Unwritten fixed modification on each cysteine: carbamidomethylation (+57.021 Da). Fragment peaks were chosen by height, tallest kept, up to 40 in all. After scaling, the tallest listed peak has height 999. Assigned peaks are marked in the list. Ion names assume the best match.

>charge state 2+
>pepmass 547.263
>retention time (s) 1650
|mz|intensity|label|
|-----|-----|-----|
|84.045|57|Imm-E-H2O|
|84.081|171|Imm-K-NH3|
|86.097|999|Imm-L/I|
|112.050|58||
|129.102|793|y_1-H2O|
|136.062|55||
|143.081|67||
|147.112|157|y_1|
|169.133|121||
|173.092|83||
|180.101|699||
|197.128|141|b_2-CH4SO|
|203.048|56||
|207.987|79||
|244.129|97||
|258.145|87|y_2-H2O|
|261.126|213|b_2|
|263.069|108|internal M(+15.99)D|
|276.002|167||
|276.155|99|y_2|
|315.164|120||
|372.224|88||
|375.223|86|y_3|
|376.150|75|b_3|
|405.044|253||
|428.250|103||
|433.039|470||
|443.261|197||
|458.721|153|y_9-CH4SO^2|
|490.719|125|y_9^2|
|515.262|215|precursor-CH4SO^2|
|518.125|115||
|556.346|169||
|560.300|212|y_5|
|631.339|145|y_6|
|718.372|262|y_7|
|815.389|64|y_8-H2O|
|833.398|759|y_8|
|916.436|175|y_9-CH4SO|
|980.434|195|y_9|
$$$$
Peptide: IM(+15.99)DSAGQVEK 99%
Modified residues: oxidation on M2
Formula: C44H76N12O18S
Monoisotopic mass: 1092.5121 Da
Cleavages seen: 8 of 9
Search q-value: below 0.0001
Protein: Large ribosomal subunit protein bL31B (rpmE2, A0A9R0UA83)
Organism: Amycolatopsis mediterranei
Residues whose order the peaks leave open: G6-Q7

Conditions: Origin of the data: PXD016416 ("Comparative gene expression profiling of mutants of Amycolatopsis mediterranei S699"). The sample comes from Amycolatopsis mediterranei S699. The sample: material: cells. Digestion protease: trypsin. Instrument used: Q Exactive.